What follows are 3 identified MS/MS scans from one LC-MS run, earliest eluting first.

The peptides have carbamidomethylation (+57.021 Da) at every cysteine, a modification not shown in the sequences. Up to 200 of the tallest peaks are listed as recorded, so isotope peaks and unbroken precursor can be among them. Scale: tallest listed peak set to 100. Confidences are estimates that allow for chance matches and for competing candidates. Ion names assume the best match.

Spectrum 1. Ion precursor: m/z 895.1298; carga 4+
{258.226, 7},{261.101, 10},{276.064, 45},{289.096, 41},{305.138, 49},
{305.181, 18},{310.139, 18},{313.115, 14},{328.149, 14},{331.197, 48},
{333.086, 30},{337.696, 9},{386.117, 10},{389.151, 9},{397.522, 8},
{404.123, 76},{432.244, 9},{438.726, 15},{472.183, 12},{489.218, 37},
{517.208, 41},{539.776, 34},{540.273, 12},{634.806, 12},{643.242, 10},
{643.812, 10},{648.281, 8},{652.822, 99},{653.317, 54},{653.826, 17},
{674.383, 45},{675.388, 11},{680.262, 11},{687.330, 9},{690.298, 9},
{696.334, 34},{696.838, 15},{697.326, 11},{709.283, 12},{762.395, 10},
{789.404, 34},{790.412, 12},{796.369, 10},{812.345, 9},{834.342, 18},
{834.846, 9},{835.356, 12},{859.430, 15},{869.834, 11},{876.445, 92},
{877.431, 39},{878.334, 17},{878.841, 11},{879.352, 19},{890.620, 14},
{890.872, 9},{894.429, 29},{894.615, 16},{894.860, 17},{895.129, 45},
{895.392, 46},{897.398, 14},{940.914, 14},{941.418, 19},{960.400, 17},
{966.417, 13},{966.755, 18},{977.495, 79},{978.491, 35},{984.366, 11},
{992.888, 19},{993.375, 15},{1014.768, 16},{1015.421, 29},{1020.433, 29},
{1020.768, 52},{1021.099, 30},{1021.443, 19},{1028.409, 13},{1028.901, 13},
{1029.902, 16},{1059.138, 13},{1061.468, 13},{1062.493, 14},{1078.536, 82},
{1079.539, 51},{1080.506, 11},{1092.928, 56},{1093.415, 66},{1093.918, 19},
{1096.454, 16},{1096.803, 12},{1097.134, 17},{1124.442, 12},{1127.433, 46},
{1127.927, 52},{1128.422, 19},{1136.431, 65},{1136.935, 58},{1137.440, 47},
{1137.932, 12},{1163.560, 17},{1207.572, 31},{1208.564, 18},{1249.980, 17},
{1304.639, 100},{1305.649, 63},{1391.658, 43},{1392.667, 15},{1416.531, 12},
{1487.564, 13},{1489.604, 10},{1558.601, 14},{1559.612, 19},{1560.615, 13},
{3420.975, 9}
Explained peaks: y3 331.20 | y4 432.24 | y6 674.38 | y6^2+ 337.70 | y7 789.40 | y8 876.45 | y8^2+ 438.73 | y9 977.50 | y10 1078.54 | y10^2+ 539.78 | y11 1207.57 | y12 1304.64 | y12^2+ 652.82 | y13 1391.66 | y13^2+ 696.33 | y15^2+ 796.37 | y17^2+ 897.40 | y18^2+ 940.91 | y21^2+ 1080.51 | y27^3+ 1020.43 | y29^3+ 1096.45 | b3 289.10 | b4 404.12 | b5 517.21 | b6 680.26 | b9 1124.44 | b11 1416.53 | b12 1487.56 | b13 1558.60 | b17^2+ 992.89 | b18^2+ 1028.41 | b19^2+ 1092.93 | b20^2+ 1136.43 | y8-17 859.43 | y12-18^2+ 643.81 | y13-18^2+ 687.33 | b4-18 386.12 | b20-18^2+ 1127.43 | a3 261.10 | internal CD 276.06 | internal PET-18 310.14 | internal PET 328.15 | internal GCD 333.09 | internal CDL 389.15 | y10^2+ iso1 540.27 | y6 iso1 675.39 | y13^2+ iso1 696.84 | y7 iso1 790.41 | y18^2+ iso1 941.42 | y9 iso1 978.49 | y27^3+ iso1 1020.77 | y27^3+ iso2 1021.10 | y27^3+ iso3 1021.44 | b18^2+ iso1 1028.90 | y10 iso1 1079.54 | b20-18^2+ iso1 1127.93 | b20-18^2+ iso2 1128.42 | b20^2+ iso1 1136.94 | b20^2+ iso2 1137.44 | y11 iso1 1208.56 | y12 iso1 1305.65 | y13 iso1 1392.67 | b13 iso1 1559.61 | b13 iso2 1560.62
Possible identities:
1. AGCDLYCFHYEAAHSSDAESPETTSDNKTSPK selected as M+2: 0.99

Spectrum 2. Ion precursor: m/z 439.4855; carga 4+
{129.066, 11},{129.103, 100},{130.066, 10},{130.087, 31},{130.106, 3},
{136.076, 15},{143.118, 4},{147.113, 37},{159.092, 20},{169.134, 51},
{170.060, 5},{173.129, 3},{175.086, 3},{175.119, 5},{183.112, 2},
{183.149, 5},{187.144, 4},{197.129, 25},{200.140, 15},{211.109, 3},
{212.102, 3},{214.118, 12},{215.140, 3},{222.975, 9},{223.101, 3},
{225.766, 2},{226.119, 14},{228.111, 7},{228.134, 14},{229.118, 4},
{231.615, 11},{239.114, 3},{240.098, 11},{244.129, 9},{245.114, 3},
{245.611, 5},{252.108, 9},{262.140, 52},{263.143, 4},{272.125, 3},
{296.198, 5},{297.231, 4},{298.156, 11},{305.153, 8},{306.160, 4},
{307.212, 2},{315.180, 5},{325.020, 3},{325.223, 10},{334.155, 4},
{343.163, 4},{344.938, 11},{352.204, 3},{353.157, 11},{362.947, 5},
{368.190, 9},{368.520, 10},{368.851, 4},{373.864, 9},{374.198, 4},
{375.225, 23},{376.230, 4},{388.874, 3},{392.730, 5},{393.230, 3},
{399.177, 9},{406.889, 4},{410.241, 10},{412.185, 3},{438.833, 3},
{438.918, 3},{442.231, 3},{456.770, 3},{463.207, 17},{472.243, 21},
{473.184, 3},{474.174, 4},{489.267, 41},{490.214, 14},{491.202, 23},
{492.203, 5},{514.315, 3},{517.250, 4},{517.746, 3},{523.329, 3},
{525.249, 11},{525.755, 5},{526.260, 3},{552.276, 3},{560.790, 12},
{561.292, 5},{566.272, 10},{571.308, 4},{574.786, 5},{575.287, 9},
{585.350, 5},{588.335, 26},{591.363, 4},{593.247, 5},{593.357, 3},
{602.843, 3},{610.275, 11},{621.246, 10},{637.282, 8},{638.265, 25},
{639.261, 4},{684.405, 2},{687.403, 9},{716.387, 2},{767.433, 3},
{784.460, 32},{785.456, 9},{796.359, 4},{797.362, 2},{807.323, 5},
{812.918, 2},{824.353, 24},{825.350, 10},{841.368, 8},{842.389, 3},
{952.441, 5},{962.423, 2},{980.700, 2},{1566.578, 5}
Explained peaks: y1 147.11 | y2 262.14 | y3 375.23 | y4 489.27 | y5 588.34 | y6 687.40 | y7 784.46 | y7^2+ 392.73 | b6 841.37 | y1-18 129.10 | y1-17 130.09 | y2-18 244.13 | y2-17 245.11 | y4-17 472.24 | y5-17 571.31 | y7-17 767.43 | b2-18 239.11 | b2-17 240.10 | b3-18 353.16 | b4-18 490.21 | b4-17 491.20 | b4-18^2+ 245.61 | b5-18 637.28 | b5-17 638.27 | b6-17 824.35 | b6-18^2+ 412.19 | b7-17 952.44 | b8-17^2+ 525.25 | b9-17^2+ 574.79 | internal PV-28 169.13 | internal PV 197.13 | internal NL-28 200.14 | internal VN 214.12 | internal NL 228.13 | internal LD 229.12 | internal NH 252.11 | internal PVV 296.20 | internal FW-28 306.16 | internal WK 315.18 | internal KPV 325.22 | internal FW 334.16 | internal NLD 343.16 | internal NHF 399.18 | internal PVVN 410.24 | internal VNLD 442.23 | W immonium 159.09 | y1-18 iso1 130.11 | y2 iso1 263.14 | y3 iso1 376.23 | y7^2+ iso1 393.23 | b4-17 iso1 492.20 | b8-17^2+ iso1 525.76 | b8-17^2+ iso2 526.26 | b9-17^2+ iso1 575.29 | y7 iso1 785.46 | b6-17 iso1 825.35
Possible identities:
1. QQNHFWKPVVNLDK selected as M+2: 0.99

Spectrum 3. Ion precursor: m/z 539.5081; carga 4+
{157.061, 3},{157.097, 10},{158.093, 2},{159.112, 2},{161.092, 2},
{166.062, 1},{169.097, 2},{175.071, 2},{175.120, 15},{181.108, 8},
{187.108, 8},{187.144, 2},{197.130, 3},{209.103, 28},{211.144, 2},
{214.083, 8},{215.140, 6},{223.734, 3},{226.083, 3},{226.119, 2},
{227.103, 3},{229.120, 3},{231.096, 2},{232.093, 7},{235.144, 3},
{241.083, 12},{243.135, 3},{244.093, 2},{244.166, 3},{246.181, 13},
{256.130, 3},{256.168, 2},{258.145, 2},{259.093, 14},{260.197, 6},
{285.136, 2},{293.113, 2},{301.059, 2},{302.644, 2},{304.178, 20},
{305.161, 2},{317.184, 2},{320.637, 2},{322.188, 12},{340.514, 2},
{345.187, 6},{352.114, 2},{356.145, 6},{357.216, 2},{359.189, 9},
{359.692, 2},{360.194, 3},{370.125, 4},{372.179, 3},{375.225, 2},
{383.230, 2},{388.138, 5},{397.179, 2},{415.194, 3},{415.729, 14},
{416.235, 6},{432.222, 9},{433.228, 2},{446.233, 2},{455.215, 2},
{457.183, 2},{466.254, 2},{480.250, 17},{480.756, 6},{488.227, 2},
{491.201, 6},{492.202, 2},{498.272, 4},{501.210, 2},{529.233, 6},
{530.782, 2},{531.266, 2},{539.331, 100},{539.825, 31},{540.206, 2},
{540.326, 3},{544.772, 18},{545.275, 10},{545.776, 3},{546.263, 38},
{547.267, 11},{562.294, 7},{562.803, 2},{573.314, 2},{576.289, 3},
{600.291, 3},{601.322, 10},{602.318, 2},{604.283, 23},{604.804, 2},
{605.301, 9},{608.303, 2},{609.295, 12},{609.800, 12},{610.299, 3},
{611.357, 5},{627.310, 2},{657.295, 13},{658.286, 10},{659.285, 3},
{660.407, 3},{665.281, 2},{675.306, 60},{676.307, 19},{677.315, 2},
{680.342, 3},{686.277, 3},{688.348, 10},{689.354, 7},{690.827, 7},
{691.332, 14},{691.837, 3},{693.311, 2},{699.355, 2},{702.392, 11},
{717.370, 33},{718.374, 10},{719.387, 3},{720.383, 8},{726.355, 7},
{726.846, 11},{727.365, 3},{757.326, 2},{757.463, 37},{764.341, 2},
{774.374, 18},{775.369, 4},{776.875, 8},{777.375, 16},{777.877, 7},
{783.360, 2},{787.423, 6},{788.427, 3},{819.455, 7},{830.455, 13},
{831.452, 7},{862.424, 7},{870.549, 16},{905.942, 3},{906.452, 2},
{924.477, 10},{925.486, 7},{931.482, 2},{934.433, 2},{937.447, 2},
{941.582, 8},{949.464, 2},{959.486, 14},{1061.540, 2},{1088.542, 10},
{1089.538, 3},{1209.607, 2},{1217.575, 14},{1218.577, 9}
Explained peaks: y1 175.12 | y3 432.22 | y4 546.26 | y5 675.31 | y6 774.37 | y7 937.45 | b4 491.20 | b5 604.28 | b5^2+ 302.64 | b6 717.37 | b6^2+ 359.19 | b7 830.46 | b7^2+ 415.73 | b8 959.49 | b8^2+ 480.25 | b9 1088.54 | b9^2+ 544.77 | b10 1217.58 | b10^2+ 609.30 | b11^2+ 690.83 | y1-17 158.09 | y3-17 415.19 | y4-17 529.23 | y5-18 657.30 | y5-17 658.29 | y15-18^2+ 949.46 | b6-18 699.36 | b10-18^2+ 600.29 | a5 576.29 | internal LE-28 215.14 | internal EN-18 226.08 | internal VE 229.12 | internal EE-28 231.10 | internal EE-18 241.08 | internal LE 243.14 | internal EN 244.09 | internal EE 259.09 | internal EY 293.11 | internal EEE-18 370.13 | internal LEE 372.18 | internal EEE 388.14 | b6^2+ iso1 359.69 | y3 iso1 433.23 | b8^2+ iso1 480.76 | b4 iso1 492.20 | b9^2+ iso1 545.28 | b9^2+ iso2 545.78 | y4 iso1 547.27 | b10^2+ iso1 609.80 | b10^2+ iso2 610.30 | y5-17 iso1 659.29 | y5 iso1 676.31 | y5 iso2 677.32 | b11^2+ iso1 691.33 | b11^2+ iso2 691.84 | b6 iso1 718.37 | b7 iso1 831.45 | b9 iso1 1089.54 | b10 iso1 1218.58
Possible identities:
1. THDHLILEEEYVENQER selected as M+1: 0.99

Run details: The sample material stems from Verticillium dahliae JR2. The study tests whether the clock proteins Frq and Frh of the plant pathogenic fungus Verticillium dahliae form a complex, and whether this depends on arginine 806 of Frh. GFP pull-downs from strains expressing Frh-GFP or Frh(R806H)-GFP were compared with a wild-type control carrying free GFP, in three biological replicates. Sample conditions: strain: JR2; material: mycelium; medium: simulated xylem medium (liquid); time: 2 days. The peptides result from digestion with trypsin. The mass spectrometer used was Q Exactive HF, with HCD as the fragmentation method.